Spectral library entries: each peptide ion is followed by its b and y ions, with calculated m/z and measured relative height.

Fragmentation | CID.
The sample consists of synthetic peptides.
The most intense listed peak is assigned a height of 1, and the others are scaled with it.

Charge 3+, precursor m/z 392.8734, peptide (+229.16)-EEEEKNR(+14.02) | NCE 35
189.135 [0.22] <y1>
216.140 [0.07] <y3++>
280.661 [0.28] <y4++>
303.178 [1.00] <y2>
345.182 [0.11] <y5++>
359.213 [0.12] <b1>
409.704 [0.08] <y6++>
431.272 [0.12] <y3>
437.721 [0.02] <b5++>
488.255 [0.26] <b2>
494.743 [0.04] <b6++>
560.315 [0.08] <y4>
617.298 [0.53] <b3>
746.341 [0.08] <b4>
874.436 [0.01] <b5>

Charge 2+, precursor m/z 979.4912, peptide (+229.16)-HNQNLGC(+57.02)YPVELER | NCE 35
304.162 [0.01] <y2>
367.229 [0.09] <b1>
417.246 [0.11] <y3>
453.240 [0.01] <y7++>
481.272 [0.15] <b2>
527.258 [0.04] <b7++>
546.288 [0.07] <y4>
561.766 [0.12] <y9++>
608.790 [0.06] <b8++>
609.331 [0.10] <b3>
618.308 [0.07] <y10++>
645.357 [0.05] <y5>
657.317 [0.01] <b9++>
706.851 [1.00] <b10++>
723.374 [0.26] <b4>
739.359 [0.04] <y12++>
742.409 [0.42] <y6>
771.372 [0.02] <b11++>
827.914 [0.02] <b12++>
836.458 [0.28] <b5>
892.435 [0.15] <b13++>
893.479 [0.17] <b6>
905.473 [0.12] <y7>
1053.510 [0.15] <b7>
1065.503 [0.09] <y8>
1122.525 [0.44] <y9>
1216.573 [0.32] <b8>
1235.609 [0.21] <y10>
1313.626 [0.01] <b9>
1349.652 [0.20] <y11>
1412.694 [0.06] <b10>
1477.710 [0.07] <y12>
1541.737 [0.19] <b11>
1591.753 [0.35] <y13>
1654.821 [0.02] <b12>
1783.864 [0.20] <b13>

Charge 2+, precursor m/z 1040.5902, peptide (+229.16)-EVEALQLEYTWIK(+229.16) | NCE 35
359.213 [0.09] <b1>
376.276 [0.18] <y1>
458.281 [0.07] <b2>
489.360 [0.11] <y2>
587.324 [0.23] <b3>
658.361 [0.26] <b4>
675.439 [0.17] <y3>
771.445 [0.23] <b5>
776.487 [0.18] <y4>
899.504 [0.36] <b6>
939.550 [0.26] <y5>
1012.588 [1.00] <b7>
1068.593 [0.17] <y6>
1141.630 [0.26] <b8>
1181.677 [0.21] <y7>
1304.694 [0.13] <b9>
1309.735 [0.15] <y8>
1405.741 [0.09] <b10>
1422.819 [0.12] <y9>
1493.857 [0.10] <y10>
1591.821 [0.01] <b11>
1622.899 [0.07] <y11>
1704.905 [0.07] <b12>
1721.968 [0.04] <y12>

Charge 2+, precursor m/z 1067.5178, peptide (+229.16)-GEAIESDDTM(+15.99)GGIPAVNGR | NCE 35
346.183 [0.05] <y3>
416.234 [0.16] <b2>
445.252 [0.06] <y4>
487.271 [0.19] <b3>
516.289 [0.02] <y5>
600.355 [0.20] <b4>
602.293 [0.01] <y12++>
613.342 [0.89] <y6>
726.426 [0.05] <y7>
729.398 [0.47] <b5>
783.447 [0.08] <y8>
816.430 [0.08] <b6>
824.386 [0.01] <y16++>
840.469 [0.16] <y9>
924.426 [0.03] <y18++>
931.457 [0.79] <b7>
987.504 [0.05] <y10>
1046.484 [1.00] <b8>
1088.552 [0.48] <y11>
1147.532 [0.04] <b9>
1203.579 [0.29] <y12>
1294.567 [0.07] <b10>
1318.606 [0.05] <y13>
1351.589 [0.07] <b11>
1405.638 [0.25] <y14>
1408.610 [0.07] <b12>
1521.694 [0.52] <b13>
1534.680 [0.12] <y15>
1618.747 [0.02] <b14>
1647.764 [0.06] <y16>
1689.784 [0.04] <b15>
1718.801 [0.07] <y17>
1788.852 [0.03] <b16>
1847.844 [0.01] <y18>
1902.895 [0.02] <b17>
1959.917 [0.04] <b18>

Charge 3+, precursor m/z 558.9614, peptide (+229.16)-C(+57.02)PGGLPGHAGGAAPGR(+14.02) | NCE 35
172.108 [0.02] <y3++>
189.135 [0.04] <y1>
246.156 [0.01] <y2>
300.167 [0.01] <y7++>
335.685 [0.01] <y8++>
343.209 [0.08] <y3>
390.201 [0.07] <b1>
404.215 [0.27] <y9++>
414.246 [0.08] <y4>
481.252 [0.33] <y11++>
485.283 [0.10] <y5>
487.254 [0.04] <b2>
503.261 [0.67] <b8++>
537.794 [0.53] <y12++>
538.779 [0.77] <b9++>
542.305 [0.23] <y6>
544.275 [1.00] <b3>
567.290 [0.07] <b10++>
594.815 [0.02] <y14++>
595.801 [0.07] <b11++>
599.326 [0.53] <y7>
601.297 [0.11] <b4>
631.319 [0.10] <b12++>
643.342 [0.12] <y15++>
666.838 [0.24] <b13++>
670.363 [0.39] <y8>
714.381 [0.40] <b5>
715.364 [0.17] <b14++>
743.875 [0.12] <b15++>
807.422 [0.02] <y9>
811.433 [0.07] <b6>
864.443 [0.03] <y10>
868.455 [0.19] <b7>
961.496 [0.04] <y11>

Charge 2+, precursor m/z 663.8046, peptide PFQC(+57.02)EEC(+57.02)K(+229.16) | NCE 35
245.128 [0.15] <b2>
373.187 [0.36] <b3>
376.276 [0.57] <y1>
397.699 [0.01] <y4++>
477.715 [0.08] <y5++>
533.218 [1.00] <b4>
536.306 [0.99] <y2>
541.744 [0.40] <y6++>
615.278 [0.29] <y7++>
791.303 [0.19] <b6>
794.392 [0.53] <y4>
951.333 [0.10] <b7>
954.422 [0.88] <y5>
1082.481 [0.22] <y6>
1229.549 [0.02] <y7>

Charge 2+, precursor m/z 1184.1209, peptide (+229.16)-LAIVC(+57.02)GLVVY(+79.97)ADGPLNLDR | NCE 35
343.254 [0.04] <b1>
403.230 [0.02] <y3>
414.291 [0.15] <b2>
517.273 [0.02] <y4>
527.375 [0.32] <b3>
607.266 [0.02] <y10++>
626.444 [0.20] <b4>
630.357 [0.07] <y5>
706.334 [0.03] <y12++>
727.410 [0.27] <y6>
762.877 [0.09] <y13++>
784.431 [1.00] <y7>
786.474 [0.19] <b5>
791.387 [0.02] <y14++>
843.496 [0.31] <b6>
871.403 [0.08] <y15++>
899.458 [0.08] <y8>
956.580 [0.46] <b7>
970.495 [0.23] <y9>
977.479 [0.10] <y17++>
1012.997 [0.12] <y18++>
1055.648 [0.59] <b8>
1154.717 [0.48] <b9>
1213.525 [0.10] <y10>
1312.593 [0.12] <y11>
1397.747 [0.10] <b10>
1411.662 [0.17] <y12>
1468.784 [0.07] <b11>
1524.746 [0.06] <y13>
1581.767 [0.18] <y14>
1583.811 [0.82] <b12>
1640.832 [0.09] <b13>
1741.798 [0.05] <y15>
1840.866 [0.07] <y16>
1850.969 [0.03] <b15>
1953.950 [0.02] <y17>

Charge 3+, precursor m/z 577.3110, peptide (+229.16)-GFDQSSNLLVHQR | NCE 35
175.119 [0.03] <y1>
220.622 [0.06] <y3++>
270.156 [0.05] <y4++>
287.192 [0.01] <b1>
303.178 [0.11] <y2>
326.698 [0.06] <y5++>
434.260 [0.04] <b2>
440.236 [0.44] <y3>
527.294 [0.07] <y9++>
539.305 [1.00] <y4>
549.287 [0.23] <b3>
591.323 [0.05] <y10++>
648.836 [0.05] <y11++>
652.389 [0.48] <y5>
677.346 [0.17] <b4>
714.378 [0.17] <b11++>
722.371 [0.02] <y12++>
764.378 [0.11] <b5>
765.473 [0.14] <y6>
778.407 [0.10] <b12++>
851.410 [0.05] <b6>
879.516 [0.09] <y7>
965.453 [0.15] <b7>
966.548 [0.11] <y8>
1078.537 [0.09] <b8>
1191.621 [0.04] <b9>
1290.689 [0.04] <b10>

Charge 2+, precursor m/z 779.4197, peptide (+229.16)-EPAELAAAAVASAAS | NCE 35
456.266 [0.19] <b2>
505.262 [0.12] <y6>
527.303 [1.00] <b3>
576.299 [0.06] <y7>
647.336 [0.81] <y8>
656.345 [0.50] <b4>
718.373 [0.19] <y9>
769.429 [0.19] <b5>
911.504 [0.06] <b7>
982.541 [0.19] <b8>
1053.578 [0.25] <b9>
1152.646 [0.19] <b10>
1199.627 [0.06] <y14>
1223.683 [0.12] <b11>

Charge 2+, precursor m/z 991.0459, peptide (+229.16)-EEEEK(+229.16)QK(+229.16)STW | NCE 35
359.213 [0.11] <b1>
488.255 [0.24] <b2>
552.303 [0.02] <b5++>
616.332 [0.09] <b6++>
617.298 [0.38] <b3>
618.379 [0.41] <y6++>
682.901 [0.28] <y7++>
746.341 [0.43] <b4>
747.422 [0.48] <y8++>
750.435 [0.36] <y4>
794.961 [1.00] <b7++>
811.943 [0.74] <y9++>
838.477 [0.56] <b8++>
878.493 [0.37] <y5>
889.001 [0.94] <b9++>
1103.599 [0.32] <b5>
1231.657 [0.33] <b6>
1235.751 [0.46] <y6>
1364.794 [0.33] <y7>
1493.836 [0.21] <y8>
1622.879 [0.17] <y9>

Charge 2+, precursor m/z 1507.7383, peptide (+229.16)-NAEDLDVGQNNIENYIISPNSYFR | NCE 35
544.293 [0.12] <b3>
572.283 [0.03] <y4>
659.320 [0.54] <b4>
686.326 [0.03] <y5>
772.404 [0.17] <b5>
783.378 [0.32] <y6>
870.410 [0.70] <y7>
887.431 [1.00] <b6>
922.452 [0.01] <y15++>
983.495 [0.29] <y8>
986.499 [0.27] <b7>
1043.521 [0.16] <b8>
1096.579 [0.27] <y9>
1171.579 [0.16] <b9>
1178.582 [0.01] <y20++>
1259.642 [0.14] <y10>
1285.622 [0.12] <b10>
1300.617 [0.02] <y22++>
1336.135 [0.03] <y23++>
1373.685 [0.27] <y11>
1399.665 [0.12] <b11>
1512.749 [0.04] <b12>
1615.812 [0.06] <y13>
1641.792 [0.12] <b13>
1729.854 [0.09] <y14>
1755.835 [0.07] <b14>
1843.897 [0.09] <y15>
1918.898 [0.12] <b15>
1971.956 [0.02] <y16>